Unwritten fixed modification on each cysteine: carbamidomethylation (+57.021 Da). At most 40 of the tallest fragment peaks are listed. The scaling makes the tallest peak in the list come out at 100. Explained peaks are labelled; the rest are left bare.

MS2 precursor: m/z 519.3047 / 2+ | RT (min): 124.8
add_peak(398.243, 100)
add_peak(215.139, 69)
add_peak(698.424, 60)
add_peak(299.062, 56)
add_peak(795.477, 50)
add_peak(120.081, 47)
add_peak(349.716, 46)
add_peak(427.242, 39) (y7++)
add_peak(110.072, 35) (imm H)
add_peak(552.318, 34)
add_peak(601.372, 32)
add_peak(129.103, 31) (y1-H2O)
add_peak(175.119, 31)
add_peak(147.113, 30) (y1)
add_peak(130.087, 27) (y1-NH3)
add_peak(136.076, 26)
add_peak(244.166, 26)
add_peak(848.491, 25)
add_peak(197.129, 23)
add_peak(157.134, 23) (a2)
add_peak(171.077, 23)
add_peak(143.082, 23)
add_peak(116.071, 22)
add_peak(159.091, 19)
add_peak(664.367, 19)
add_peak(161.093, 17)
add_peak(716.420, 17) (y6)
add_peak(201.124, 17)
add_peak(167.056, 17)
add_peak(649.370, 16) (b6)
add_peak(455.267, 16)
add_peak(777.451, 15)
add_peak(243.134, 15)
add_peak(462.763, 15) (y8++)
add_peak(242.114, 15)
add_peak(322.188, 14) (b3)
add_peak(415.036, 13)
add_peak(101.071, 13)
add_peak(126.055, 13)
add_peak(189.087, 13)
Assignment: LAHVDLIEK, probability 99%
Formula: C47H80N12O14
Precursor mass error: +3.0 ppm
Backbone bonds with an ion: 5 of 8
Neutral mass: 1036.595 Da
Order not fixed by the main ion series: V4-L6, I7-E8

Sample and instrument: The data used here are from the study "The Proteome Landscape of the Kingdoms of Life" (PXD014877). Recorded for this sample: organism: Gallus gallus; fraction: high-pH fraction 7. Enzymatic digestion was performed using trypsin. MS/MS on Q Exactive, fragmentation by HCD.